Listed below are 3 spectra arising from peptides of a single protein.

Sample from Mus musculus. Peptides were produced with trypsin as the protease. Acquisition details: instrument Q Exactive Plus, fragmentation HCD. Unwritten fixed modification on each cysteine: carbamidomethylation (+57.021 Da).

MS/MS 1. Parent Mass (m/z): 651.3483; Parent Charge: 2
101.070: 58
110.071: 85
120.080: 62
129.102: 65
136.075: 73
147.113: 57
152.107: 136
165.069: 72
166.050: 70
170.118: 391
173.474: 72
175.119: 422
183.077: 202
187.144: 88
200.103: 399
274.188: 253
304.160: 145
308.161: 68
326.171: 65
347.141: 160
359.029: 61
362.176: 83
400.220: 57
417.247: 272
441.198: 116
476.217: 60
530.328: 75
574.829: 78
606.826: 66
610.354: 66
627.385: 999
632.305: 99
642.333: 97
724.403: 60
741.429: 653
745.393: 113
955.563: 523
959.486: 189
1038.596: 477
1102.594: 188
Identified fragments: [(175.119, "y1 +R"), (304.160, "y2 +E"), (417.247, "y3 +L"), (530.328, "y4 +I"), (627.385, "y5 +P"), (741.429, "y6 +N"), (955.563, "y7 +K[hydroxyisobutyryl]"), (1102.594, "y8 +M[Oxidation]"), (200.103, "b2 +AQ"), (347.141, "b3 +M[Oxidation]"), (400.220, "y3-NH3"), (610.354, "y5-NH3"), (724.403, "y6-NH3"), (1038.596, "y8-CH4SO"), (606.826, "y9-H2O++"), (183.077, "b2-NH3"), (362.176, "int M[Oxidation]K[hydroxyisobutyryl]"), (476.217, "int M[Oxidation]K[hydroxyisobutyryl]N"), (101.070, "Q immonium")]
Proposed peptide: AQM[Oxidation]K[hydroxyisobutyryl]NPILER (probable)

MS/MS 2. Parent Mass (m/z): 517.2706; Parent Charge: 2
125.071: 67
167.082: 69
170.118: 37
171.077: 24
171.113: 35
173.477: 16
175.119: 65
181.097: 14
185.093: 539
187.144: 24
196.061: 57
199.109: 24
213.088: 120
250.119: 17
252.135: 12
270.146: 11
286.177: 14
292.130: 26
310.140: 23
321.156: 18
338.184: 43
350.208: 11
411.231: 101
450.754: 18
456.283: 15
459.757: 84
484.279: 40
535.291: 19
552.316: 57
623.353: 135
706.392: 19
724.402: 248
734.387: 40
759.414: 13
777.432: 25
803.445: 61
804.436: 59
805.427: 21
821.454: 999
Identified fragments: [(175.119, "y1 +R"), (338.184, "y2 +Y"), (552.316, "y3 +K[hydroxyisobutyryl]"), (623.353, "y4 +A"), (724.402, "y5 +T"), (821.454, "y6 +P"), (411.231, "y6++"), (459.757, "y7++ +P"), (213.088, "b2 +DP"), (310.140, "b3 +P"), (321.156, "y2-NH3"), (535.291, "y3-NH3"), (706.392, "y5-H2O"), (803.445, "y6-H2O"), (450.754, "y7-H2O++"), (292.130, "b3-H2O"), (185.093, "a2"), (171.113, "int PT-CO"), (181.097, "int PT-H2O"), (199.109, "int PT"), (252.135, "int PTA-H2O"), (270.146, "int PTA"), (286.177, "int AK[hydroxyisobutyryl]"), (484.279, "int PTAK[hydroxyisobutyryl]")]
Proposed peptide: DPPTAK[hydroxyisobutyryl]YR (probable)

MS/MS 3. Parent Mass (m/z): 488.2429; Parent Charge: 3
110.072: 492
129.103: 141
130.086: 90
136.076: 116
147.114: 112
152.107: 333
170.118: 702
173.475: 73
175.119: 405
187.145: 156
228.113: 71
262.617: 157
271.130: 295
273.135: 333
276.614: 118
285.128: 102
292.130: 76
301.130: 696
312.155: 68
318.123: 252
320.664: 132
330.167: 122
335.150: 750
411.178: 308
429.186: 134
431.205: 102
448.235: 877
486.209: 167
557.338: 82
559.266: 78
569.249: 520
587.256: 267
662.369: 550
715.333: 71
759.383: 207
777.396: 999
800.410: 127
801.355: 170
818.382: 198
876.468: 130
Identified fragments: [(175.119, "y1 +R"), (335.150, "y2 +C"), (448.235, "y3 +L"), (662.369, "y4 +K[hydroxyisobutyryl]"), (777.396, "y5 +D"), (876.468, "y6 +V"), (301.130, "b2 +HY"), (429.186, "b3 +Q"), (486.209, "b4 +G"), (587.256, "b5 +T"), (801.355, "b7 +VD"), (318.123, "y2-NH3"), (431.205, "y3-NH3"), (759.383, "y5-H2O"), (411.178, "b3-H2O"), (569.249, "b5-H2O"), (285.128, "b5-H2O++"), (273.135, "a2"), (559.266, "a5"), (292.130, "int YQ"), (330.167, "int DK[hydroxyisobutyryl]"), (110.072, "H immonium"), (136.076, "Y immonium")]
Proposed peptide: HYQGTVDK[hydroxyisobutyryl]LCR (probable)

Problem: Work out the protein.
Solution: Syntaxin-binding protein 1 (Stxbp1, O08599).

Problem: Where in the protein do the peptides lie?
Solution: DPPTAKYR (93-100), AQMKNPILER (162-171), HYQGTVDKLCR (357-367).

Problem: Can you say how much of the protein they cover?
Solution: Of the 594 residues in the protein, the peptides cover 29, or 5%.